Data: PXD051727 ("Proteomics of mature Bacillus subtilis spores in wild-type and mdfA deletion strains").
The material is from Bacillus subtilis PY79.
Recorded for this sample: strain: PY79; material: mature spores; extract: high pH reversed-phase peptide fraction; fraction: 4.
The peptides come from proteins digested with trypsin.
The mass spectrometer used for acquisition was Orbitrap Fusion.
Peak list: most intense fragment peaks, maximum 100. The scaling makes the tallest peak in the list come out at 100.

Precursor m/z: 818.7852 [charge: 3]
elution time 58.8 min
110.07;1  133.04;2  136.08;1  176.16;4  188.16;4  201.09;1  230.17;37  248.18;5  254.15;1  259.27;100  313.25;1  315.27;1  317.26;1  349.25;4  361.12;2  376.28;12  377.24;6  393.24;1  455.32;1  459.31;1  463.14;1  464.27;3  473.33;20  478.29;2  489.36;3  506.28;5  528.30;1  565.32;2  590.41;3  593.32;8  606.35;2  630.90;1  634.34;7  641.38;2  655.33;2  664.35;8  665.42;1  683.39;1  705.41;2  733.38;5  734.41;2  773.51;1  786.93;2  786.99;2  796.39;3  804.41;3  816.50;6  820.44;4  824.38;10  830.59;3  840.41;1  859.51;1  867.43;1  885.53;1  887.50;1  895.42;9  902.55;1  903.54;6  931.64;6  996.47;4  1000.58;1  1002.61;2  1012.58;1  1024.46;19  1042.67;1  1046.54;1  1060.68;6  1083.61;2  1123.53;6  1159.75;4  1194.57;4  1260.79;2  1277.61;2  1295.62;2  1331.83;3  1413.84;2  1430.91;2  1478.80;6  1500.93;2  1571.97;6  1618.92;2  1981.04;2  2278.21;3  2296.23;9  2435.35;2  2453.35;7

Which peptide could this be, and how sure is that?
1. [TMT6plex]-FSEAC[Carbamidomethyl]AEVATVETK[TMT6plex]PK[TMT6plex] - confident, 99%

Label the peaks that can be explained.
376.28: y1+, 473.33: y2+, 830.59: y3+, 931.64: y4+, 1060.68: y5+, 1159.75: y6+, 1260.79: y7+, 630.90: y7++, 1331.83: y8+, 1430.91: y9+, 377.24: b1+, 464.27: b2+, 593.32: b3+, 664.35: b4+, 824.38: b5+, 895.42: b6+, 1024.46: b7+, 1123.53: b8+, 1194.57: b9+, 1295.62: b10+, 455.32: y2-H2O+, 1042.67: y5-H2O+, 887.50: y12-NH3++, 1277.61: b10-H2O+, 349.25: a1+, 565.32: a3+, 796.39: a5+, 867.43: a6+, 996.47: a7+, 361.12: internal-EAC[Carbamidomethyl], 133.04: imm. C(cam), 230.17: intact tag

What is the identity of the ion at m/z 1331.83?
m/z 1331.83, ion y8+, the last 8 residues (ATVETKPK), charge 1+.